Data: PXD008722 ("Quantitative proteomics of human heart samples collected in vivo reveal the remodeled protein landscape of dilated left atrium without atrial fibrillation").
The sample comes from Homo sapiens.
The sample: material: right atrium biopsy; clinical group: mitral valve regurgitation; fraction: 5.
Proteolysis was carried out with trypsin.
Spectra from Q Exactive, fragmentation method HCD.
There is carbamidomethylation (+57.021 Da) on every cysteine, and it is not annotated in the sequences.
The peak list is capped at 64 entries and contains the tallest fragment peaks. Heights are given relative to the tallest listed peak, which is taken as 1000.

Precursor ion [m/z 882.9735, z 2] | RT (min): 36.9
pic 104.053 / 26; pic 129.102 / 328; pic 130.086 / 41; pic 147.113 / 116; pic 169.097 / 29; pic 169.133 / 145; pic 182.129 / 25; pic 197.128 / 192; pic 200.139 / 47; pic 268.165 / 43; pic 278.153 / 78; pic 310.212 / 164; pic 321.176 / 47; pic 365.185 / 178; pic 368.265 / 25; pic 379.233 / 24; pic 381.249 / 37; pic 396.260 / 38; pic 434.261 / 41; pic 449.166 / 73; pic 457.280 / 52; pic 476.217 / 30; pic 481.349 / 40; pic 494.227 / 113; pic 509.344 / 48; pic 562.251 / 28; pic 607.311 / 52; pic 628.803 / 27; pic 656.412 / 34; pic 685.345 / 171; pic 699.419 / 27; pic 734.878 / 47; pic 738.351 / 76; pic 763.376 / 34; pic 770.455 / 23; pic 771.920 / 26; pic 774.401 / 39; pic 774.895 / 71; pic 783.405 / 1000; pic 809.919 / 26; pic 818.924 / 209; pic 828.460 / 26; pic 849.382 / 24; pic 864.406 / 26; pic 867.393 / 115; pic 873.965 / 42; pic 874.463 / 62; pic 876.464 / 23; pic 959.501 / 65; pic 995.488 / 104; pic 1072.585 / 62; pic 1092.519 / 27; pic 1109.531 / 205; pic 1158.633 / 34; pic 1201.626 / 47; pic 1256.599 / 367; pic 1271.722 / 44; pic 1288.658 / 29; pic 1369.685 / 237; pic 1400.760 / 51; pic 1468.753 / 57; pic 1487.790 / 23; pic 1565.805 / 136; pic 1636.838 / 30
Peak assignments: {"y13^2+": 783.405, "y10": 1256.599, "y1-18": 129.102, "y11": 1369.685, "y14^2+": 818.924, "y9": 1109.531, "internal PV": 197.128, "y3": 365.185, "y11^2+": 685.345, "internal PVL": 310.212, "internal PV-28": 169.133, "y13": 1565.805, "y1": 147.113, "y7": 867.393, "y4": 494.227, "y8": 995.488, "y2": 278.153, "y6": 738.351, "y13-17^2+": 774.895, "p-17^2+": 874.463, "y12": 1468.753, "y5": 607.311, "internal PVLF": 457.280, "b12": 1400.760, "b5": 509.344, "b2": 200.139, "y12^2+": 734.878, "b11": 1271.722, "internal APV": 268.165, "p-18^2+": 873.965, "y1-17": 130.086, "a5": 481.349, "y13-18^2+": 774.401, "b4": 396.260, "internal APVL": 381.249, "b6": 656.412, "b10": 1158.633, "y14": 1636.838, "y4-18": 476.217, "internal AP": 169.097, "internal PVLFNK": 699.419, "y10^2+": 628.803, "b14^2+": 809.919, "imm. M": 104.053, "b2-18": 182.129, "a4": 368.265, "b4-17": 379.233, "y7-18": 849.382, "b13": 1487.790, "b7": 770.455}
Best candidate: KAPVLFNKEMIESMK
Assignment confidence: 0.99
Close rivals: none found
Calculated monoisotopic mass: 1763.9314 Da
Matched intensity: 90%
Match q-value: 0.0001
From protein: NAD(P) transhydrogenase, mitochondrial (NNT, Q13423)
Position in protein: 324-338
Species: Homo sapiens
Observed mass: 1763.932 Da
Residues the ladder does not order: none